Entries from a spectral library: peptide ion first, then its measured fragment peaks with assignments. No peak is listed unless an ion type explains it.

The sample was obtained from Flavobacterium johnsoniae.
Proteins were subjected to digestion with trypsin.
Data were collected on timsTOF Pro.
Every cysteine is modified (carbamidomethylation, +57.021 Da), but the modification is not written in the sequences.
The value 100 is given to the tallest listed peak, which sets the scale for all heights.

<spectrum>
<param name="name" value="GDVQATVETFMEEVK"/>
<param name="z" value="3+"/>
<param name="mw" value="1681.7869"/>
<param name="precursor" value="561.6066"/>
<mz_array>228.136 375.228 504.263 554.258 556.272 572.262 635.309 653.326 782.380 865.414 883.421 994.458 1012.464 1266.606</mz_array>
<intensity_array>6 9 14 16 7 29 100 12 45 7 33 13 34 14</intensity_array>
<annotation>"VQ internal" "y3" "y4" "b6-H2O" "y9++" "b6" "y5" "b7-H2O" "y6" "y7-H2O" "y7" "y8-H2O" "y8" "y11-NH3"</annotation>
</spectrum>
Confidence: almost certain, 99%

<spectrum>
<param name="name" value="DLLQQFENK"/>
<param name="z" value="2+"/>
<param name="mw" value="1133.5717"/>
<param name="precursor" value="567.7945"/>
<mz_array>201.123 261.157 324.189 342.201 452.249 453.736 520.239 537.268 598.324 647.320 648.296 665.325 775.370 776.363 793.384 889.436 906.471</mz_array>
<intensity_array>9 11 7 6 7 5 11 49 8 15 33 88 15 87 100 6 58</intensity_array>
<annotation>"a2" "y2" "b3-H2O" "b3" "b4-H2O" "y7++" "y4-NH3" "y4" "b5" "y5-H2O" "y5-NH3" "y5" "y6-H2O" "y6-NH3" "y6" "y7-NH3" "y7"</annotation>
</spectrum>
Confidence: almost certain, 99%

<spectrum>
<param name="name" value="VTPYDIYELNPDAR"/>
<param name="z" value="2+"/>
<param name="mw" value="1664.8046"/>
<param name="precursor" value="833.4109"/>
<mz_array>246.153 261.124 280.168 376.153 458.236 461.243 489.236 558.256 572.278 576.262 652.294 671.338 685.360 689.358 781.336 814.410 852.410 977.472 981.458 1090.553 1205.581 1447.669 1465.701 1566.751</mz_array>
<intensity_array>2 2 1 9 7 5 9 1 13 2 3 2 10 7 2 13 2 25 1 5 5 2 100 10</intensity_array>
<annotation>"y2" "PY internal" "b3-H2O" "PYD internal" "y4" "b4" "y8++" "b5-H2O" "y5" "b5" "PYDIY internal" "b6-H2O" "y6" "b6" "PYDIYE internal" "y7" "b7" "y8" "b8" "y9" "y10" "y12-H2O" "y12" "y13"</annotation>
</spectrum>
Confidence: almost certain, 99%